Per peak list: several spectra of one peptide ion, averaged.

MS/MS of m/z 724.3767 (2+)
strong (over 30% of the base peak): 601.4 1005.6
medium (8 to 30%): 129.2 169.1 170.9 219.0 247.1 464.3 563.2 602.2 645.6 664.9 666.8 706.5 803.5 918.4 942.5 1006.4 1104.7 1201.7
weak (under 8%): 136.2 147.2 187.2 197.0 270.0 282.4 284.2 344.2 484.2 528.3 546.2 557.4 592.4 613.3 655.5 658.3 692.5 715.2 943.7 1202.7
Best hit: DMPVSDASVSALKK, almost certain
Formula: C61H106N16O22S; Matched intensity: 60%; Cleavages seen: 8 of 13; Stretches of unproven order: A7-S8, V9-K13
Annotated peaks:
129.2	y_1-H2O+
147.2	y_1+
219.0	a_2+
247.1	b_2+
344.2	b_3+
592.4	y_12-H2O++
601.4	y_12++
645.6	y_6+
666.8	y_13++
803.5	y_8+
918.4	y_9+
1005.6	y_10+
1006.4	y_10+ 13C
1104.7	y_11+
1201.7	y_12+
1202.7	y_12+ 13C

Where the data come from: Organism: Escherichia coli. Peptide fragmentation: HCD. MS2 resolution: low (0.5 m/z tolerance).